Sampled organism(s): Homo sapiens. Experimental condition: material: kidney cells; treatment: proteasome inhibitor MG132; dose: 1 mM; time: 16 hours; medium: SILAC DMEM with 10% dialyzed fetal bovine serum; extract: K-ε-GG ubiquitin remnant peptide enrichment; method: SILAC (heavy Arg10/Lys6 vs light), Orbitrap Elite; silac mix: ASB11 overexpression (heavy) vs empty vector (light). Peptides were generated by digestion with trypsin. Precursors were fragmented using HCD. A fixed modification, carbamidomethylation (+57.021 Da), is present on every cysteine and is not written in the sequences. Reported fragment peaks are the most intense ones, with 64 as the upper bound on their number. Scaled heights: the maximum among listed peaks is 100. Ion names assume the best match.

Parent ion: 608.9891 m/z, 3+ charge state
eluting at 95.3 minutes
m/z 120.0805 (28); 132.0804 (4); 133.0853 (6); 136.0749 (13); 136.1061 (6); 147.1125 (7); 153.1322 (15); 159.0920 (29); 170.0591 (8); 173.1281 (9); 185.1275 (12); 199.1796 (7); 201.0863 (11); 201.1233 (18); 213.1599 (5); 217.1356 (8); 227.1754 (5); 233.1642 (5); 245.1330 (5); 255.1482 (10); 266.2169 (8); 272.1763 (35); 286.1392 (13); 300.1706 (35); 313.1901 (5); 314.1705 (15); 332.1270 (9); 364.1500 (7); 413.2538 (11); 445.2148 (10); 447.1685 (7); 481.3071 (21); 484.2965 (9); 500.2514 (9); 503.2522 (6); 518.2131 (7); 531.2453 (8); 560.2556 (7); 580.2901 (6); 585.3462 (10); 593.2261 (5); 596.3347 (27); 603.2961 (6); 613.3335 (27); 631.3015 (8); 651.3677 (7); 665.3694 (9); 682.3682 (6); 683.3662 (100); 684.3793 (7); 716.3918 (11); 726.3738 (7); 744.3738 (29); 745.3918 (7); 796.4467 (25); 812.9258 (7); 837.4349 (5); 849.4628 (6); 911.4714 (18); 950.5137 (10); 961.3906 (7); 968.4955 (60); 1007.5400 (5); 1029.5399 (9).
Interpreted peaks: 153.13 [y1] | 266.22 [y2] | 481.31 [y4] | 596.33 [y5] | 683.37 [y6] | 796.45 [y7] | 911.47 [y8] | 968.50 [y9] | 300.17 [b2] | 413.25 [b3] | 484.30 [b4] | 613.33 [b5] | 744.37 [b6] | 136.11 [y1-NH3] | 272.18 [a2] | 585.35 [a5] | 173.13 [int LS-CO] | 185.13 [int LA] | 199.18 [int LL-CO] | 201.09 [int AE] | 201.12 [int LS] | 217.14 [int ML-CO] | 227.18 [int LL] | 245.13 [int ML] | 286.14 [int LGD] | 314.17 [int LAE] | 332.13 [int AEM] | 445.21 [int LAEM] | 159.09 [Imm-W] | 684.38 [y6 isotope]
Best match: WLLAEMLGDLSDSQLK[+6.0201] (prob. 0.99)
Molecular formula: C75[13C]6H131N19O26S | Monoisotopic mass: 1823.9435 Da | Precursor error: +1.1 ppm | Explained intensity: 69% | Taxon: Homo sapiens | Order not shown by the fragments: W1-L2, S13-Q14